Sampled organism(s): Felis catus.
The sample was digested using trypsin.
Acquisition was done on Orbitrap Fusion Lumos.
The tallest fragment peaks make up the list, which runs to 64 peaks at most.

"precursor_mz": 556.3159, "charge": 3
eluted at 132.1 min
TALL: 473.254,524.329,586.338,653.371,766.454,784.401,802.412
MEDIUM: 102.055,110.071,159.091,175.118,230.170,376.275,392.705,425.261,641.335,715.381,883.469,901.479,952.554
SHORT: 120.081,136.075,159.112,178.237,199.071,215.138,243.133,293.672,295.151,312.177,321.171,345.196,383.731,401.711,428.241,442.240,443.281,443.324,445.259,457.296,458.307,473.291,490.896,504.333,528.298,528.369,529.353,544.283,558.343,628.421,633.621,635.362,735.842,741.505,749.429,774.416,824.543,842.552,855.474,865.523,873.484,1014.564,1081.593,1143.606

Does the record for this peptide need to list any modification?
Yes. Present: a TMT 6/10/11-plex tag on the N-terminus.

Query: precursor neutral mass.
Computed: 1665.926 Da. Method: (m/z − 1.00728) × 3.

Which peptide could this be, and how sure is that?
(tmt)-DQLESVLEVLHR (99%)

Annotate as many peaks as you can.
175.118 y1 +R, 312.177 y2 +H, 425.261 y3 +L, 524.329 y4 +V, 653.371 y5 +E, 766.454 y6 +L, 383.731 y6++, 865.523 y7 +V, 952.554 y8 +S, 1081.593 y9 +E, 345.196 b1 +(tmt)-D, 473.254 b2 +Q, 586.338 b3 +L, 715.381 b4 +E, 802.412 b5 +S, 901.479 b6 +V, 1014.564 b7 +L, 1143.606 b8 +E, 295.151 y2-NH3, 635.362 y5-H2O, 749.429 y6-NH3, 784.401 b5-H2O, 883.469 b6-H2O, 445.259 a2, 558.343 a3, 774.416 a5, 873.484 a6, 215.138 internal-LE-CO, 243.133 internal-LE, 102.055 imm(E), 110.071 imm(H), 230.170 whole tag
Probably mixed in: (tmt)-VVTVLTWPGTNPR, charge 3, m/z 556.99; its peaks: 529.353 b3, 544.283 y5, 628.421 b4, 641.335 y6, 741.505 b5, 842.552 b6